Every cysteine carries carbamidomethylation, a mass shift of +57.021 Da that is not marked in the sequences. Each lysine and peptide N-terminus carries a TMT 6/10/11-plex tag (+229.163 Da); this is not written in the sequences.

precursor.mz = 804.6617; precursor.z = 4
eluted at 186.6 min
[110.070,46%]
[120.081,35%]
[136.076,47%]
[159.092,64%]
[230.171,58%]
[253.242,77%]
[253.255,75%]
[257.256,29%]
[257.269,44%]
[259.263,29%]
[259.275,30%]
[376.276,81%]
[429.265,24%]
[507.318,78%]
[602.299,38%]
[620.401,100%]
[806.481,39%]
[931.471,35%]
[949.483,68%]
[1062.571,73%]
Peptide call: ADADFSLIHYAGQVDYSAQQWLMK
ID confidence: 0.90
Mods: only the fixed ones | Chemical formula: C141[13C]8H221N33[15N]2O42S | Theoretical neutral mass: 3214.6163 Da | Precursor mass error: +0.4 ppm | Cleavages seen: 7 of 23 | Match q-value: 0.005 | Protein match: Myosin heavy chain (MGAL_10B062845, A0A8B6EPW8) | Position in protein: 100-123 | Measured neutral mass: 3214.618 Da | Residues whose order the peaks leave open: A1-D4, F5-L7, H9-Q20
Annotation:
620.401  y3
376.276  y1
507.318  y2
1062.571  b8
949.483  b7
159.092  imm. W
230.171  intact tag
136.076  imm. Y
110.070  imm. H
806.481  y4
602.299  b4
931.471  b7-H2O
120.081  imm. F

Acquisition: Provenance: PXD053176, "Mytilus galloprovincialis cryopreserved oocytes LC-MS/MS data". The sample material stems from Mytilus galloprovincialis. Conditions of this sample: material: oocytes; multiplexed conditions: seawater control, DMSO 1.5 M, ethylene glycol 1.5 M, each cryoprotectant with flash freezing or monitored slow freezing; fraction: 6. Digestion was done with trypsin. Note that the instrument was LTQ Orbitrap Elite.